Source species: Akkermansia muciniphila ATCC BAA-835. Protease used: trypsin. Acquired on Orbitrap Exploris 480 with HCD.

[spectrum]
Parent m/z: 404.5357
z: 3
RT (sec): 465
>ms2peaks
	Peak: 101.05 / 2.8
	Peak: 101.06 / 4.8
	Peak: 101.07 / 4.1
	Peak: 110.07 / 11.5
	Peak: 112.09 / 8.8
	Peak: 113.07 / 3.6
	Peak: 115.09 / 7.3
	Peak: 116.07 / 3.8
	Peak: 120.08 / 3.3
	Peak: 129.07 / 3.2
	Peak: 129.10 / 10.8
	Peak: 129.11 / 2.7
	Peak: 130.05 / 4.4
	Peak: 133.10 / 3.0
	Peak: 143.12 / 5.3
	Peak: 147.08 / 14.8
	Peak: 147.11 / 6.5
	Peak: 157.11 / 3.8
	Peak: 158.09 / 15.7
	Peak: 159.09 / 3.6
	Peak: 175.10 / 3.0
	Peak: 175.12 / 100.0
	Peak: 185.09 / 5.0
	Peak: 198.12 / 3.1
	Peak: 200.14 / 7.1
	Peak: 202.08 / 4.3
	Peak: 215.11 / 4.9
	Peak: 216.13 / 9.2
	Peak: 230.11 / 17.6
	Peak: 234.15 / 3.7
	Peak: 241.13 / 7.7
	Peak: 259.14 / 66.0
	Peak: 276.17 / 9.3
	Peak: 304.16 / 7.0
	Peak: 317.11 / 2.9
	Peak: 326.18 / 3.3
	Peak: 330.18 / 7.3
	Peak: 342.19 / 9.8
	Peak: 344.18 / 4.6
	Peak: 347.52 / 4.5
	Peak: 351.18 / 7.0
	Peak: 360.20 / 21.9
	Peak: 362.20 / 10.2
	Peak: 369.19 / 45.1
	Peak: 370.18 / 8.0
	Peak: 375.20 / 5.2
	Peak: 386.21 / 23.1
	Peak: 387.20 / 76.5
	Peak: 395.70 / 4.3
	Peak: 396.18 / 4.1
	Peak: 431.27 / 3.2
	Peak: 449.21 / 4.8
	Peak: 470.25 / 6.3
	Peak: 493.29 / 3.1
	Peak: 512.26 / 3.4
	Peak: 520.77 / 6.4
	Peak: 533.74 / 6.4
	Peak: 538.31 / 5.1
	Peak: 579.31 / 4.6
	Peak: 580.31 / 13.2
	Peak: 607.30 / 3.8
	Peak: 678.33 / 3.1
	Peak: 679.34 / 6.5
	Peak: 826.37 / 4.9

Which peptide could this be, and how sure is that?
KWAAENHAER
Match probability: 0.99
Runners-up: none found

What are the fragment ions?
y1 at 175.12; y2 at 304.16; y3 at 375.20; y4 at 512.26; y7 at 826.37; y8 2+ at 449.21; b2 2+ at 158.09; b3 at 386.21; y1-H2O at 157.11; y9-NH3 2+ at 533.74; b3-NH3 at 369.19; immonium H at 110.07; immonium R-NH3 at 112.09; immonium R at 129.11; immonium W at 159.09

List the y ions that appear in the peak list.
y1, y2, y3, y4, y7 and y8.

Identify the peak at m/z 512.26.
That peak, m/z 512.26, is y4: the last 4 residues (HAER), charge 1+.

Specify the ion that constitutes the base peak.
At m/z 175.12: y1, corresponding to the last residue (R), charge 1+.

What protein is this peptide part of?
Sulfatase (Amuc_0565, B2UPC5), residues 522 to 531.